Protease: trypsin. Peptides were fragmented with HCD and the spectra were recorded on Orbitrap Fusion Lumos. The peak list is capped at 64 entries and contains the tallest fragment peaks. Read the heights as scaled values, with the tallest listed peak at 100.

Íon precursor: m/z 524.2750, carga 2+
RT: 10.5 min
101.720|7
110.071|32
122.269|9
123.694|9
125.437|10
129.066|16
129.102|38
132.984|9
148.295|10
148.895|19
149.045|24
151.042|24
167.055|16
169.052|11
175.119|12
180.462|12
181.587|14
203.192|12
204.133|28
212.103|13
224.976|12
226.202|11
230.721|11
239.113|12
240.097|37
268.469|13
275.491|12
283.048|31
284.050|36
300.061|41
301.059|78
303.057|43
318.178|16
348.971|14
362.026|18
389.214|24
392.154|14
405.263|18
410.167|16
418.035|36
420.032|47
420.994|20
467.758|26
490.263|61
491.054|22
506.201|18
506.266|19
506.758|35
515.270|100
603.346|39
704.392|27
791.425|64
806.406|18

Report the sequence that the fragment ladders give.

The neutral mass is 1046.535 Da for the 2+ precursor at m/z 524.2750.

y ladder, read from the C-terminal end, beginning with water plus a proton (19.018):
y2 204.133: +185.115 = a mass that would fit G + K
y3 318.178: +114.045 = N
y4 389.214: +71.036 = A
y5 490.263: +101.049 = T
y6 603.346: +113.083 = L/I
y7 704.392: +101.046 = T
y8 791.425: +87.033 = S
The last y ion falls 256.12 short of MH+, which corresponds to maybe Q + Q

Reading, N- to C-terminus: <256.12>STLTAN<185.115> (unresolved stretches are given as masses). L stands for leucine or isoleucine, which have the same mass.

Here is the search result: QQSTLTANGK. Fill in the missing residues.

256.12: QQ, 256.117 by calculation
185.115: GK, 185.116 by calculation
Whole peptide: calculated 1046.536 Da, measured 1046.535.

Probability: 0.99
Matched peaks:
y1-H2O	129.102
y2	204.133
b2-H2O	239.113
b2-NH3	240.097
y3	318.178
y4	389.214
y5	490.263
precursor-H2O++	515.270
y6	603.346
y7	704.392
y8	791.425